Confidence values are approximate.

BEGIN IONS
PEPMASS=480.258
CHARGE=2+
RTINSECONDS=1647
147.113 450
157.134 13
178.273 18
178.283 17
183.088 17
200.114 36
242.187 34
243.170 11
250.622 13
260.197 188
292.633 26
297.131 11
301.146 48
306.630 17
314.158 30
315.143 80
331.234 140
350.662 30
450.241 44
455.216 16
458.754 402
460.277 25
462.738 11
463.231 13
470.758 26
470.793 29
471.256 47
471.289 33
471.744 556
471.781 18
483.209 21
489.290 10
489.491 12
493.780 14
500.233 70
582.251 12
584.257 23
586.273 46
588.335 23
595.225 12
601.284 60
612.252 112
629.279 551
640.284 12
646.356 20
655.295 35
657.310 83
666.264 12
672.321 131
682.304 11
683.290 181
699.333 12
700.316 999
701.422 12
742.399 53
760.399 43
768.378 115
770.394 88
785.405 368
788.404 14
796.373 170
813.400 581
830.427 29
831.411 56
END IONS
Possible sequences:
* [+43.0058]-RNWEALK	very likely
Chemical formula: C42H66N14O12 | Share of listed intensity explained: 78% | Observed mass: 958.501 Da
Peak annotations: 147.11 -> y1 | 200.11 -> b1 | 242.19 -> y2-H2O | 243.17 -> y2-NH3 | 260.20 -> y2 | 297.13 -> b2-NH3 | 306.63 -> b4-NH3(2+) | 314.16 -> b2 | 315.14 -> b4(2+) | 331.23 -> y3 | 350.66 -> b5(2+) | 460.28 -> y4 | 471.26 -> prec-H2O(2+) | 471.74 -> prec-NH3(2+) | 483.21 -> b3-NH3 | 500.23 -> b3 | 601.28 -> a4 | 612.25 -> b4-NH3 | 629.28 -> b4 | 646.36 -> y5 | 672.32 -> a5 | 682.30 -> b5-H2O | 683.29 -> b5-NH3 | 700.32 -> b5 | 760.40 -> y6 | 785.41 -> a6 | 796.37 -> b6-NH3 | 813.40 -> b6

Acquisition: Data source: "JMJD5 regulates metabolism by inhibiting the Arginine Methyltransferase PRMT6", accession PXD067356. Species in the dataset: Homo sapiens and Mus musculus. Sample conditions: genotype: JMJD5 wild type. enzyme=trypsin. Instrument: Orbitrap Fusion Lumos; fragmentation: HCD.